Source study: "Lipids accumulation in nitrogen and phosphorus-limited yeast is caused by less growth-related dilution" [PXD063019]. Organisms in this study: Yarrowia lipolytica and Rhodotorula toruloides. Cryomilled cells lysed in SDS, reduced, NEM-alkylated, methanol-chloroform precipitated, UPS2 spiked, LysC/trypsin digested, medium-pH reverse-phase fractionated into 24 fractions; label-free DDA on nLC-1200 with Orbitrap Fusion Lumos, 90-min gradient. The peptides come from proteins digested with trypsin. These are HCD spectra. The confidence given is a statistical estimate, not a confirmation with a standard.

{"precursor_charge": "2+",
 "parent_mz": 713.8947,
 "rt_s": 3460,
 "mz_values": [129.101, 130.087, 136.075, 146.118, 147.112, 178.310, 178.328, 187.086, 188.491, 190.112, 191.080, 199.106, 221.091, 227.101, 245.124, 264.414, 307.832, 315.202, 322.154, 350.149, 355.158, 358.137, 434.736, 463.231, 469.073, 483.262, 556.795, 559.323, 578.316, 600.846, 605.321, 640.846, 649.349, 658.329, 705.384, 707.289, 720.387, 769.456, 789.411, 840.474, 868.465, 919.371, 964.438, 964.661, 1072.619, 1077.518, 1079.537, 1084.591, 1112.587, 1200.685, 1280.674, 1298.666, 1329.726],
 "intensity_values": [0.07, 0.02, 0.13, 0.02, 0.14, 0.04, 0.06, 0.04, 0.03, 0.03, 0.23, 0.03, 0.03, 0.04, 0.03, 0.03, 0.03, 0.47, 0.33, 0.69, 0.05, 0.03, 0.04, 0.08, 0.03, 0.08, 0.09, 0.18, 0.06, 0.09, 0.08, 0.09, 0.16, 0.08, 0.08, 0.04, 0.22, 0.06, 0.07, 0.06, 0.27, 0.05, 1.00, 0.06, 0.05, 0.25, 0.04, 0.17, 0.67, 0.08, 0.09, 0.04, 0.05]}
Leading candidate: PEQFRPIPFPAK
Confidence: very high
Also possible: n/a
Mods: none; Molecular formula: C69H103N17O16; Intensity explained: 45%; Residues whose order the peaks leave open: F4-R5, P6-I7
Peak identities:
129.101  y(1)-H2O
130.087  y(1)-NH3
147.112  y(1)
199.106  a(2)
227.101  b(2)
315.202  y(3)
355.158  b(3)
434.736  b(7) 2+
483.262  b(8) 2+
556.795  b(9) 2+
559.323  y(5)
600.846  y(10) 2+
605.321  b(10) 2+
640.846  b(11) 2+
658.329  b(5)
705.384  prec-NH3 2+
769.456  y(7)
840.474  a(7)
868.465  b(7)
1072.619  y(9)
1084.591  a(9)
1112.587  b(9)
1200.685  y(10)
1280.674  b(11)
1329.726  y(11)